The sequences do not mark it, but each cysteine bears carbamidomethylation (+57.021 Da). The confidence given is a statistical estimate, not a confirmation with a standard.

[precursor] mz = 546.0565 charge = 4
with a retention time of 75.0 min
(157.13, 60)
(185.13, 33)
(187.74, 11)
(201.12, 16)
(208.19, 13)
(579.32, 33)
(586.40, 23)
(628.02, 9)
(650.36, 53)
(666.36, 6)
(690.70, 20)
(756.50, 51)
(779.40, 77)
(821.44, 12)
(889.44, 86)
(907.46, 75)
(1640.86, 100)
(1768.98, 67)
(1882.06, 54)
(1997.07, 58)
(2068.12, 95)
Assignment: IADLKGQNEDQNVGIKVALR (90%)
Mods: none
Chemical formula: C93H161N29O31
Precursor error: +2.5 ppm
Explained intensity: 58%
Cleavages seen: 7 of 19
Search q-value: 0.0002
Fragment ions: 586.40 (y5) | 756.50 (y7) | 1640.86 (y15) | 1768.98 (y16) | 1882.06 (y17) | 628.02 (y17+++) | 1997.07 (y18) | 666.36 (y18+++) | 2068.12 (y19) | 185.13 (b2) | 157.13 (a2)

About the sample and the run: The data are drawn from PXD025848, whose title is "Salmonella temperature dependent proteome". Sample from Salmonella enterica subsp. enterica serovar Typhimurium str. 14028S. The sample: strain: 14028s (NCTC 12023); genotype: wild type; material: whole cell lysate; treatment: growth temperature 20 °C; medium: LB medium. For digestion, trypsin was used. The instrument in this experiment was Q Exactive.